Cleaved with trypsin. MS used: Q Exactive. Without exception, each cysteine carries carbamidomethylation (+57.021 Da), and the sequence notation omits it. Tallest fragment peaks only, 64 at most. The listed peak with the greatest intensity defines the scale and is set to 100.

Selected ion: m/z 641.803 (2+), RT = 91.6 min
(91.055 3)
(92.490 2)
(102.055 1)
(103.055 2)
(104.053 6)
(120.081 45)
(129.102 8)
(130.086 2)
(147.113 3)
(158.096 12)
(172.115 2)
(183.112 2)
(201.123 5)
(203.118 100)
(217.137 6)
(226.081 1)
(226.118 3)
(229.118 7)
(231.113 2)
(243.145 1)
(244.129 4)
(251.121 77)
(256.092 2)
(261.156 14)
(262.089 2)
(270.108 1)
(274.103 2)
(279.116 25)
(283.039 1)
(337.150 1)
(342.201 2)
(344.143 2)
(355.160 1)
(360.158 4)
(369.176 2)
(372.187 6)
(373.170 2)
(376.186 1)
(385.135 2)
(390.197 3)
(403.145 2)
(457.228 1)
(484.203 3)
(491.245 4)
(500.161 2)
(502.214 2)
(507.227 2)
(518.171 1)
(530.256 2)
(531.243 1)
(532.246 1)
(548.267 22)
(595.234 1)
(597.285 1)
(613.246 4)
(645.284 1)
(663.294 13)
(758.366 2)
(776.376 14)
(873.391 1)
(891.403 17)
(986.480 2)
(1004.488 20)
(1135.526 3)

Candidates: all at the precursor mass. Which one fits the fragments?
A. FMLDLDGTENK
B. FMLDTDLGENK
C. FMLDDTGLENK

Candidate A, FMLDLDGTENK. Totals of matched b and y ions: 12 for A, 9 for B and 9 for C.

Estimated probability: 99%
Interpreted peaks: 102.06 is Imm-E; 104.05 is Imm-M; 120.08 is Imm-F; 129.10 is y1-18; 130.09 is y1-17; 147.11 is y1; 201.12 is internal LD-28; 229.12 is internal LD; 243.15 is y2-18; 244.13 is y2-17; 251.12 is a2; 256.09 is internal DGT-18; 261.16 is y2; 274.10 is internal DGT; 279.12 is b2; 342.20 is internal LDL; 344.14 is internal DLD; 360.16 is internal MLD; 372.19 is y3-18; 373.17 is y3-17; 390.20 is y3; 403.15 is internal DGTE; 457.23 is internal LDLD; 491.25 is y4; 507.23 is b4; 530.26 is y5-18; 531.24 is y5-17; 548.27 is y5; 645.28 is y6-18; 663.29 is y6; 758.37 is y7-18; 776.38 is y7; 873.39 is y8-18; 891.40 is y8; 986.48 is y9-18; 1004.49 is y9; 1135.53 is y10